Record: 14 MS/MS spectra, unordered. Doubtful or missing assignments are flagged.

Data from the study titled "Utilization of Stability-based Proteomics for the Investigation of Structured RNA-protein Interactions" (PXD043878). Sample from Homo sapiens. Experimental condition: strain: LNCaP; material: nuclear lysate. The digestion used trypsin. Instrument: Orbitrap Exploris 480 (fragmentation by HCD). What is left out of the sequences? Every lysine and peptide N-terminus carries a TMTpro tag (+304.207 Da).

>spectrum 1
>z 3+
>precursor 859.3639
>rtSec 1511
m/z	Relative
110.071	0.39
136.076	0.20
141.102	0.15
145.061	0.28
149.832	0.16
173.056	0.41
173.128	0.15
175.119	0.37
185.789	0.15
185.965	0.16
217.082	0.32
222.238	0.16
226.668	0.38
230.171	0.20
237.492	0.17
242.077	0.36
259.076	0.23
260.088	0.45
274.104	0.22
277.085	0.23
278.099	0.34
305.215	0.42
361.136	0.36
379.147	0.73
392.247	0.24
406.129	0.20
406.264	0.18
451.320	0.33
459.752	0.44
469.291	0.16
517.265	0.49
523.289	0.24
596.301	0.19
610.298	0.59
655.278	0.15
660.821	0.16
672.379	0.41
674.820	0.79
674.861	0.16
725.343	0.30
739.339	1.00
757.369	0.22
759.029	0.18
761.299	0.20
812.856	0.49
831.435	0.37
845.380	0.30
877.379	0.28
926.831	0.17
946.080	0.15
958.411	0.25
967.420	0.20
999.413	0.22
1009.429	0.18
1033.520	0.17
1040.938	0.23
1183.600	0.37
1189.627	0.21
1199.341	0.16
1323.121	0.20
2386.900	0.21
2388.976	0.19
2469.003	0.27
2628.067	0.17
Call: RSGPTDDGEEEM(ox)EEDTVTN(deam)GS [0.90]
Precursor error: +0.9 ppm; Order not fixed by the main ion series: R1-D6, G8-E9, E14-D15, T16-V17, N19-S21
Peak assignments:
mz,ion
145.061,y_2-H2O
260.088,y_3-H2O
274.104,int(TN(deam)G)
278.099,y_3
305.215,cleaved tag
361.136,y_4-H2O
379.147,y_4
406.129,int(EEM(ox))
459.752,b_6²⁺
517.265,b_7²⁺
610.298,b_9²⁺
674.820,b_10²⁺
739.339,b_11²⁺
812.856,b_12²⁺
877.379,b_13²⁺
999.413,b_15²⁺
1033.520,b_7
1040.938,b_16-H2O²⁺

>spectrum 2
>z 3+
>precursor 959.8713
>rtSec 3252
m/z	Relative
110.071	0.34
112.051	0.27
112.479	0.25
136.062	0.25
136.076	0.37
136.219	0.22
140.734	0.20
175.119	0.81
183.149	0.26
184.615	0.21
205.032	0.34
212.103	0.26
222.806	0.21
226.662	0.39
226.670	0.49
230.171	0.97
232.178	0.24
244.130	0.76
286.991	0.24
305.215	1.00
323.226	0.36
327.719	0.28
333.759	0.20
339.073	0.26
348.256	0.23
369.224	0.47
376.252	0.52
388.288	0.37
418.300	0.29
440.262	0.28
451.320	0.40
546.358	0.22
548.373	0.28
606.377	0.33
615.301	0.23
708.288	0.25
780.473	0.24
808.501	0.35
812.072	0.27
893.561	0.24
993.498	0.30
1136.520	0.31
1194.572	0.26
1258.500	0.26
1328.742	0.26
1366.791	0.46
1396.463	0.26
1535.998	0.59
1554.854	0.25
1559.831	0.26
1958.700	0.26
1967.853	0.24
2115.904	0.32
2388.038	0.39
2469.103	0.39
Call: AGLNCSTENM(ox)PIKINLIAPPR via the M+1 peak [0.90]
Order not fixed by the main ion series: G2-L3, N4-N9, P11-K13, N15-I17
Peak assignments:
mz,ion
175.119,y_1
305.215,cleaved tag
348.256,a_1
369.224,y_3
376.252,b_1
440.262,y_4
546.358,b_3
780.473,y_7
893.561,y_8
1194.572,b_9
1535.998,y_11

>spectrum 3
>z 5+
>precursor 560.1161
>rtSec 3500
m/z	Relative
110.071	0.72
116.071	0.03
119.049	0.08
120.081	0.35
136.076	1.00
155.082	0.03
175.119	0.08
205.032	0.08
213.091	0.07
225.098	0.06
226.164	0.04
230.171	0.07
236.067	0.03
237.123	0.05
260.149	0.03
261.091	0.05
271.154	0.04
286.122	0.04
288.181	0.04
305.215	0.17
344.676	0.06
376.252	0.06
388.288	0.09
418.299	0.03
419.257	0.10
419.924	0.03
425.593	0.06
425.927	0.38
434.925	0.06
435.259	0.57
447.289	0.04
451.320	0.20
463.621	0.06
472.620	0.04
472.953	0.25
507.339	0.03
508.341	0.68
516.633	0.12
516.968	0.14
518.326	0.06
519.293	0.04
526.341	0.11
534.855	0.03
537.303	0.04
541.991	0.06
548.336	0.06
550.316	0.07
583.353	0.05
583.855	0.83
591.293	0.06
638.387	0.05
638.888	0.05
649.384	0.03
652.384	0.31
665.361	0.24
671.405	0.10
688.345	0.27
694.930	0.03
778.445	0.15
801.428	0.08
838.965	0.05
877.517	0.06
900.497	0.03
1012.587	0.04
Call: NVTKDHIMEIFSTYGK via the M+1 peak [0.99]
Order not fixed by the main ion series: T3-K4, I10-T13
Peak assignments:
mz,ion
110.071,imm. H
120.081,imm. F
136.076,imm. Y
226.164,y_1²⁺
261.091,int(ME)
305.215,cleaved tag
419.257,b_1
435.259,b_6³⁺
451.320,y_1
472.953,b_7³⁺
508.341,y_2
516.633,b_8³⁺
516.968,b_8³⁺ iso1
518.326,b_2
526.341,b_4²⁺
548.336,int(KD)
583.855,b_5²⁺
649.384,int(TKD)
652.384,b_6²⁺
671.405,y_3
838.965,b_9²⁺

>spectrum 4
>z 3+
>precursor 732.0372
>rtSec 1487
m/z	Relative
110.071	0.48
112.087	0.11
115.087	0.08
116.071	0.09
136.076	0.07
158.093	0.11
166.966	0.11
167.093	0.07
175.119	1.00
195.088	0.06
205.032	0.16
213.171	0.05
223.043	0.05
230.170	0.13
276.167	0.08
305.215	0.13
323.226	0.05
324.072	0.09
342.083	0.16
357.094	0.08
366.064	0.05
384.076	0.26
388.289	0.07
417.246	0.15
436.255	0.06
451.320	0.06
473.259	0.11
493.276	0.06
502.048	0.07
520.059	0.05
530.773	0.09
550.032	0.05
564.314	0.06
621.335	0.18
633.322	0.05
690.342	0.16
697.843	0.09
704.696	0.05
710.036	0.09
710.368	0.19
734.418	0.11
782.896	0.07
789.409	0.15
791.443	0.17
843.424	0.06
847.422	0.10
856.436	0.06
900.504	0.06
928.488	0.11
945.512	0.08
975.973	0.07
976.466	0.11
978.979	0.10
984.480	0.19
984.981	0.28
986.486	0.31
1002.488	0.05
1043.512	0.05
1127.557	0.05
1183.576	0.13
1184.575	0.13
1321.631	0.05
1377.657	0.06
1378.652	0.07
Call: MGAGLGHGM(ox)DRVGSEIER via the M+2 peak [0.99]
Order not fixed by the main ion series: H7-M9, S14-E15, I16-E17
Peak assignments:
mz,ion
110.071,imm. H
112.087,imm. R-NH3
158.093,y_1-NH3
167.093,int(GH-CO)
175.119,y_1
195.088,int(GH)
305.215,cleaved tag
417.246,y_3
436.255,b_1
473.259,y_8²⁺
493.276,b_2
530.773,y_9²⁺
564.314,b_3
621.335,b_4
633.322,y_5
690.342,y_6
710.036,parent-CH4SO³⁺
710.368,parent-CH4SO³⁺ iso1
734.418,b_5
789.409,y_7
791.443,b_6
945.512,y_8
1043.512,y_9-NH3

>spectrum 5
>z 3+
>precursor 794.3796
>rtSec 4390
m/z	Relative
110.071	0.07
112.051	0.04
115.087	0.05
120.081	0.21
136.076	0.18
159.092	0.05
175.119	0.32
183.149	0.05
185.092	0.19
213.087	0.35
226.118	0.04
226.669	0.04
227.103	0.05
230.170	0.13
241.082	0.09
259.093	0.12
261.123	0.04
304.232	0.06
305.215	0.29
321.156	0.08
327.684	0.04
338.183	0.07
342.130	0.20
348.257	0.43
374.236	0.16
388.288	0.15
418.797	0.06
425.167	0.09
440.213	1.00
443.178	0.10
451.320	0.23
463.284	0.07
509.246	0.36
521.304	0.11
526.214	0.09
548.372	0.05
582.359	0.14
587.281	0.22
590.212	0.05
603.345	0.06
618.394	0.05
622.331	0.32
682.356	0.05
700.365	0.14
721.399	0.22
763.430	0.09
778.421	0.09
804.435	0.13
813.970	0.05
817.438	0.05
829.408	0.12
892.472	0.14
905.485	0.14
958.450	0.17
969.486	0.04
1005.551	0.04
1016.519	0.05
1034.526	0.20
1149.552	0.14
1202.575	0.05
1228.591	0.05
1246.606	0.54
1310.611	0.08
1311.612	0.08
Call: C(diox)FIEEIPDETM(ox)VIGNYR [0.90]
Precursor error: -3.4 ppm; Order not fixed by the main ion series: P7-E9, T10-M11, G14-N15
Peak assignments:
mz,ion
120.081,imm. F
136.076,imm. Y
175.119,y_1
305.215,cleaved tag
321.156,y_2-NH3
338.183,y_2
342.130,int(PDE)
440.213,b_1
443.178,int(PDET)
509.246,y_4
587.281,b_2
590.212,int(PDETM(ox))
622.331,y_5
682.356,b_3-H2O
700.365,b_3
721.399,y_6
804.435,y_7-CH4SO
829.408,b_4
905.485,y_8-CH4SO
958.450,b_5
969.486,y_8
1034.526,y_9-CH4SO
1149.552,y_10-CH4SO
1246.606,y_11-CH4SO
1310.611,y_11
1311.612,y_11 iso1

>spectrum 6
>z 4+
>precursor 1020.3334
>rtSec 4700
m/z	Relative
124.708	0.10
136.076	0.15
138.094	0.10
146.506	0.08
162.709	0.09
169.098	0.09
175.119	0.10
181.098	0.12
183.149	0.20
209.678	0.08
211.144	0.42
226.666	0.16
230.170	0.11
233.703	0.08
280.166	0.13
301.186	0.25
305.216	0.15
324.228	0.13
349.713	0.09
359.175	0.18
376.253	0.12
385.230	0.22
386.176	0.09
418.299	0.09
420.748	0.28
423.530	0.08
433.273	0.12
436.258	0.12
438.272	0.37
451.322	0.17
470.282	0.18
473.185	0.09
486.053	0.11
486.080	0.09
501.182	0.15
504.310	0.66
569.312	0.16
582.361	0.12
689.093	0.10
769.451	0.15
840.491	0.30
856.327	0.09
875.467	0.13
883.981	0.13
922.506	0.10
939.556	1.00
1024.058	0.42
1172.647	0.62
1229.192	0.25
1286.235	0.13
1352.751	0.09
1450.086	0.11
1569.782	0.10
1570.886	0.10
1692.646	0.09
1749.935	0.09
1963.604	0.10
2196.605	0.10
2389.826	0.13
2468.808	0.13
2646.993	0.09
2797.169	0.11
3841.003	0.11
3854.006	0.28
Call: AGAPPAAVPIINMILPTVPALPGPGPGPGRAPPGGLTQPR via the M+1 peak [0.80]; or AGAPPAAVPIIN(deam)MILPTVPALPGPGPGPGRAPPGGLTQPR [0.10]
The 1 Da shift has two readings: isotope or deamidation.
Peak assignments (best match):
mz,ion
175.119,y_1
305.216,cleaved tag
324.228,int(PII)
359.175,int(INM)
376.253,b_1
433.273,b_2
436.258,int(PPAAV)
438.272,int(PIIN)
504.310,b_3
569.312,int(PIINM)
769.451,b_6
840.491,b_7
922.506,y_9
939.556,b_8
1024.058,y_22²⁺
1172.647,y_25²⁺
1229.192,y_26²⁺

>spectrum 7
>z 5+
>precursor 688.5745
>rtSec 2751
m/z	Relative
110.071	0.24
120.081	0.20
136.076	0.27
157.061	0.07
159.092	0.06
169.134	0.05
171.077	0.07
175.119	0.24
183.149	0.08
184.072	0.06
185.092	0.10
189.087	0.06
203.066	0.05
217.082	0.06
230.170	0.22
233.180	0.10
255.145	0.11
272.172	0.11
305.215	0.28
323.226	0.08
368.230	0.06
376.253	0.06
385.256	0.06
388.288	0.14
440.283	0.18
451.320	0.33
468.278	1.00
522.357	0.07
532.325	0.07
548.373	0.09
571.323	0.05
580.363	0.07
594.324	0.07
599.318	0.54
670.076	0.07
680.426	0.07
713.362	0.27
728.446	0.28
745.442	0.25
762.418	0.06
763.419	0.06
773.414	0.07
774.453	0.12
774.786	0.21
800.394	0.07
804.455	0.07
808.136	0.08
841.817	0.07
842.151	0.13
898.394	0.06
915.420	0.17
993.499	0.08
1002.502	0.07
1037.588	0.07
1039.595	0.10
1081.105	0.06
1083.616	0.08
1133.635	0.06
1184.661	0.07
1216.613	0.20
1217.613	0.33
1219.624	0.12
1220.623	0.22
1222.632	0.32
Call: YMNSDTTSPELREHLAQKPVFLPR via the M+1 peak [0.98]
Order not fixed by the main ion series: P9-E10, L11-L15, A16-K18, P19-V20
Peak assignments:
mz,ion
110.071,imm. H
120.081,imm. F
136.076,imm. Y
171.077,int(TS-H2O)
175.119,y_1
185.092,int(SP)
189.087,int(TS)
203.066,int(SD)
217.082,int(DT)
255.145,y_2-NH3
272.172,y_2
305.215,cleaved tag
368.230,y_3-NH3
385.256,y_3
440.283,a_1
468.278,b_1
532.325,y_4
571.323,a_2
599.318,b_2
670.076,y_14³⁺
680.426,y_9²⁺
713.362,b_3
728.446,y_6
745.442,y_16³⁺
774.453,y_17³⁺
774.786,y_17³⁺ iso1
800.394,b_4
808.136,y_18³⁺
841.817,y_19³⁺
842.151,y_19³⁺ iso1
898.394,b_5-NH3
915.420,b_5

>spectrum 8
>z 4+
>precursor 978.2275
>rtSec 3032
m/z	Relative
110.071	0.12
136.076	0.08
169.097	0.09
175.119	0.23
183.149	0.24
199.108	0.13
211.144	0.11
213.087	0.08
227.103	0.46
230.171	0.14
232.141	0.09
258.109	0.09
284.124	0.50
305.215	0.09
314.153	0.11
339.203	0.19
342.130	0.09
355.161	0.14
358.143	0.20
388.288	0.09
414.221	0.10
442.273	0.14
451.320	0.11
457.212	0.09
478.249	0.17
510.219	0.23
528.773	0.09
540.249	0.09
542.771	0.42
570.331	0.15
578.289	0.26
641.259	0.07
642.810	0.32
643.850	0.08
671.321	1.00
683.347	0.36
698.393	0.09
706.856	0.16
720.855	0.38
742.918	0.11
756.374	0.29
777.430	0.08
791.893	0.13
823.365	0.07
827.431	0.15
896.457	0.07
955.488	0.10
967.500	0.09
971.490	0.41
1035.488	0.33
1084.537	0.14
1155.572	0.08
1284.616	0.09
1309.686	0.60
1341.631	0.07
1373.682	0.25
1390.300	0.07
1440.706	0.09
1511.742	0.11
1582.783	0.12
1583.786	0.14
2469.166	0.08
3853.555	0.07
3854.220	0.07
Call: HQQEQEAEGVAAPADPEMVTLPLQPSSTM(ox)GQVGR via the M+1 peak [0.85]
Order not fixed by the main ion series: P13-L21, P22-Q24, P25-V32
Peak assignments:
mz,ion
110.071,imm. H
169.097,int(AP)
175.119,y_1
183.149,int(LP-CO)
199.108,int(PE-CO)
211.144,int(LP)
213.087,int(DP)
227.103,int(PE)
232.141,y_2
258.109,int(QE)
284.124,int(PAD)
305.215,cleaved tag
339.203,int(PLQ)
342.130,int(DPE)
355.161,int(APAD)
358.143,int(PEM)
414.221,b_4²⁺
442.273,b_1
457.212,int(PEMV)
478.249,b_5²⁺
510.219,int(PADPE)
542.771,b_6²⁺
570.331,b_2
578.289,b_7²⁺
641.259,int(PADPEM)
642.810,b_8²⁺
671.321,b_9²⁺
698.393,b_3
720.855,b_10²⁺
756.374,b_11²⁺
791.893,b_12²⁺
827.431,b_4
955.488,b_5
971.490,y_10-CH4SO
1035.488,y_10
1084.537,b_6
1155.572,b_7
1284.616,b_8
1309.686,y_13-CH4SO
1341.631,b_9
1373.682,y_13
1440.706,b_10
1511.742,b_11
1582.783,b_12
1583.786,b_12 iso1

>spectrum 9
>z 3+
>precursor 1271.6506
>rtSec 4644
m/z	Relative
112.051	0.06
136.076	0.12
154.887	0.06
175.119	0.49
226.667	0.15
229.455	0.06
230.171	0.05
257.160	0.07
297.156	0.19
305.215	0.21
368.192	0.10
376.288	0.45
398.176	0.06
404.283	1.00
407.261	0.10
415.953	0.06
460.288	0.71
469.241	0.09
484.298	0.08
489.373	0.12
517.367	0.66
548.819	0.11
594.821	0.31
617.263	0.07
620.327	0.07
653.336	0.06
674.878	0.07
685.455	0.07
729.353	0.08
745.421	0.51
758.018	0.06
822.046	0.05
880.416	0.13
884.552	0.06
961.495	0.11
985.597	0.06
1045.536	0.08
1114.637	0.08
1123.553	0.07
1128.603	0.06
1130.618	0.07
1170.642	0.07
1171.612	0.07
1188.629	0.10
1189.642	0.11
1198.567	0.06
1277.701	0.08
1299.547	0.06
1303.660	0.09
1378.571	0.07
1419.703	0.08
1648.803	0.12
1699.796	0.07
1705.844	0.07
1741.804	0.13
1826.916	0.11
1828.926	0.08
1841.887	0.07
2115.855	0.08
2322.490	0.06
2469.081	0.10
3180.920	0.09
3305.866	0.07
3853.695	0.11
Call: VLPAQATEYAFAFIQVPQDDDARTDAVDSVVR via the M+1 peak [0.80]; or VLPAQATEYAFAFIQVPQ(deam)DDDARTDAVDSVVR [0.10]
The 1 Da shift has two readings: isotope or deamidation.
Peak assignments (best match):
mz,ion
136.076,imm. Y
175.119,y_1
257.160,y_2-NH3
297.156,int(PAQ)
305.215,cleaved tag
368.192,int(PAQA)
376.288,a_1
404.283,b_1
460.288,y_4
469.241,int(PAQAT)
489.373,a_2
517.367,b_2
594.821,y_11²⁺
685.455,b_4
745.421,y_7
884.552,b_6
961.495,y_9
985.597,b_7
1114.637,b_8
1123.553,y_20²⁺
1171.612,y_11-NH3
1188.629,y_11
1189.642,y_11 iso1
1277.701,b_9
1303.660,y_12
1741.804,y_16-NH3

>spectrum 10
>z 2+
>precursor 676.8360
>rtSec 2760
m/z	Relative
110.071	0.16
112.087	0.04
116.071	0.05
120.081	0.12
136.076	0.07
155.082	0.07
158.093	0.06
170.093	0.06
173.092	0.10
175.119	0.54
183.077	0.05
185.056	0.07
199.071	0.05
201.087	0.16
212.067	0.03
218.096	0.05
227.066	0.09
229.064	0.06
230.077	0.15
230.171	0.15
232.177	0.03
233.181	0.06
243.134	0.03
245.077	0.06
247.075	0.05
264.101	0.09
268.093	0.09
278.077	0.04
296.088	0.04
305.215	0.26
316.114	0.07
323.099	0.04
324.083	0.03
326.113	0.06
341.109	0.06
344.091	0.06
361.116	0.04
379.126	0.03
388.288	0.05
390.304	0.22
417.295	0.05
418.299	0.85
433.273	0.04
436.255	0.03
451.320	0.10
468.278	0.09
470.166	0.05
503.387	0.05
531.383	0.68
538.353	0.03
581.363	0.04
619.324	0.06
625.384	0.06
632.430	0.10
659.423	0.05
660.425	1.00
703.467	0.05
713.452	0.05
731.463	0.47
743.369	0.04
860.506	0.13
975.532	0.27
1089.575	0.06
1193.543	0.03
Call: LIEAEDNMN [0.99]
Precursor error: -2.9 ppm; Order not fixed by the main ion series: M8-N9
Peak assignments:
mz,ion
173.092,int(EA-CO)
183.077,int(EA-H2O)
201.087,int(EA)
227.066,int(ED-H2O)
230.077,int(DN)
243.134,int(IE)
245.077,int(ED)
247.075,y_2-NH3
264.101,y_2
305.215,cleaved tag
316.114,int(AED)
361.116,y_3-NH3
390.304,a_1
418.299,b_1
503.387,a_2
531.383,b_2
632.430,a_3
660.425,b_3
703.467,a_4
713.452,b_4-H2O
731.463,b_4
860.506,b_5
975.532,b_6
1089.575,b_7

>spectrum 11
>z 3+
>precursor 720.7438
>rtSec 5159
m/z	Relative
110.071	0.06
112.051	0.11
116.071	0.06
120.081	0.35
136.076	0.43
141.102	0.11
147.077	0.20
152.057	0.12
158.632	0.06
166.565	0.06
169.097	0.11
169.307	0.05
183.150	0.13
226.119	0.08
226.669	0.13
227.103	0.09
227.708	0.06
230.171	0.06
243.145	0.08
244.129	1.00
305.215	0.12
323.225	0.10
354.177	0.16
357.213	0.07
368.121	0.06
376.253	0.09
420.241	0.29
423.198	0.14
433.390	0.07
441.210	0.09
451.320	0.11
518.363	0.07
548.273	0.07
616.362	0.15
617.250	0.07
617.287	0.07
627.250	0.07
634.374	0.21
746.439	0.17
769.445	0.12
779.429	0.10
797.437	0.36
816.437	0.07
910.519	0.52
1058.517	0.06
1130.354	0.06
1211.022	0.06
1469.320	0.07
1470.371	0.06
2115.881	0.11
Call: N(deam)ITYLPAGQSVLLQLPQ [0.90]
Precursor error: -3.1 ppm; Order not fixed by the main ion series: I2-T3, P6-Q14
Peak assignments:
mz,ion
136.076,imm. Y
141.102,int(PA-CO)
147.077,y_1
169.097,int(PA)
226.119,y_2-H2O
227.103,y_2-NH3
244.129,y_2
305.215,cleaved tag
354.177,int(PAGQ)
357.213,y_3
420.241,b_1
441.210,int(PAGQS)
616.362,b_3-H2O
634.374,b_3
769.445,a_4
779.429,b_4-H2O
797.437,b_4
910.519,b_5

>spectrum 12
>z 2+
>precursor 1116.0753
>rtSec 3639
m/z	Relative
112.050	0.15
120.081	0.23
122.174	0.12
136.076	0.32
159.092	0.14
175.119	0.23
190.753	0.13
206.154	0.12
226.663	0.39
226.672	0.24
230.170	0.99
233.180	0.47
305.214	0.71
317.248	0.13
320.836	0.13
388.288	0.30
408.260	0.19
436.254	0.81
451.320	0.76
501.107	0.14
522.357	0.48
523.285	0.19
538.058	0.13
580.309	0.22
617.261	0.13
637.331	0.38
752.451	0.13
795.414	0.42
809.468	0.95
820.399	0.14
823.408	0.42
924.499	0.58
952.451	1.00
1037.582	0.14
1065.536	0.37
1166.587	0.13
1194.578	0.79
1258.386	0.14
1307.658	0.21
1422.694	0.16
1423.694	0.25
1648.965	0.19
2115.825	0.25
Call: MSGGWELELN(deam)GTEAK [0.99]
Precursor error: -3.4 ppm; Order not fixed by the main ion series: T12-E13
Peak assignments:
mz,ion
159.092,imm. W
305.214,cleaved tag
408.260,a_1
436.254,b_1
451.320,y_1
522.357,y_2
523.285,b_2
580.309,b_3
637.331,b_4
752.451,y_4
795.414,a_5
809.468,y_5
823.408,b_5
924.499,y_6
952.451,b_6
1037.582,y_7
1065.536,b_7
1166.587,a_8
1194.578,b_8
1307.658,b_9
1422.694,b_10
1423.694,b_10 iso1

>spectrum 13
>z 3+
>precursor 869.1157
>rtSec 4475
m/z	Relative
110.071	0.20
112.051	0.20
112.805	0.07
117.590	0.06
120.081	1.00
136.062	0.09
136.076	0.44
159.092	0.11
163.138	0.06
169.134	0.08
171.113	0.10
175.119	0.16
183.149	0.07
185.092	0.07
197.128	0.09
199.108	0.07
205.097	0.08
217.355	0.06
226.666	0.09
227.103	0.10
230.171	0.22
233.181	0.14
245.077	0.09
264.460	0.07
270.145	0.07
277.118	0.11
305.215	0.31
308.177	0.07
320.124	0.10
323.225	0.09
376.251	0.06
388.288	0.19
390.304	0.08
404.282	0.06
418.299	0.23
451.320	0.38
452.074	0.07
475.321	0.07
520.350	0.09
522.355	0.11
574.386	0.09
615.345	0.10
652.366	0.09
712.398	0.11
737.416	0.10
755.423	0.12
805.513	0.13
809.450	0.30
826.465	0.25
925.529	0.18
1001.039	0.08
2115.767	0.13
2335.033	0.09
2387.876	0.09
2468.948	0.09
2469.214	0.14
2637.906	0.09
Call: LYSSAVFGDFEQFPPPEITR via the M+1 peak [0.90]
Order not fixed by the main ion series: Y2-S4, F7-F13, P16-T19
Peak assignments:
mz,ion
120.081,imm. F
136.076,imm. Y
175.119,y_1
305.215,cleaved tag
308.177,y_5²⁺
320.124,int(FGD)
390.304,a_1
418.299,b_1
615.345,y_5
712.398,y_6
737.416,b_4-H2O
755.423,b_4
809.450,y_7
826.465,b_5
925.529,b_6

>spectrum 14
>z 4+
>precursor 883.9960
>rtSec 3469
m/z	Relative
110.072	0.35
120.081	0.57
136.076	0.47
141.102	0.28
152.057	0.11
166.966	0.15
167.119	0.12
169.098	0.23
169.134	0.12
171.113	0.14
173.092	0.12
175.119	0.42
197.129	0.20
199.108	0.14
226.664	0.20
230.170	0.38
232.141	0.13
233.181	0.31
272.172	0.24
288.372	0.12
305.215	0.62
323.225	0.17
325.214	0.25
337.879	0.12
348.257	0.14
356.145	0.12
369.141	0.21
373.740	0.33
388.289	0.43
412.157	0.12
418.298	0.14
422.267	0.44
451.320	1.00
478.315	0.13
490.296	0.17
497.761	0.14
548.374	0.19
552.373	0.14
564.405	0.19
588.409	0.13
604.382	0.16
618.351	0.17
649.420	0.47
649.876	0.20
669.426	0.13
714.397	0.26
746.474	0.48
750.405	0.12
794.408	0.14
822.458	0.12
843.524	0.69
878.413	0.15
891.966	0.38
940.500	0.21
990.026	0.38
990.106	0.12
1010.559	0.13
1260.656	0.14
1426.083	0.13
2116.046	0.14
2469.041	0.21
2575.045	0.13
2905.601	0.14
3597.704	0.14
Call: FAKMPDEPEEPVVAVSSPAVPPPTK via the M+1 peak [0.90]
Order not fixed by the main ion series: F1-K3, M4-D6, P8-E10, V13-V20
Peak assignments:
mz,ion
120.081,imm. F
305.215,cleaved tag
325.214,y_3²⁺
356.145,int(EPE)
373.740,y_4²⁺
422.267,y_5²⁺
451.320,y_1
478.315,b_3²⁺
552.373,y_2
649.420,y_3
649.876,b_6²⁺
714.397,b_7²⁺
746.474,y_4
843.524,y_5
891.966,b_10²⁺
940.500,b_11²⁺
990.026,b_12²⁺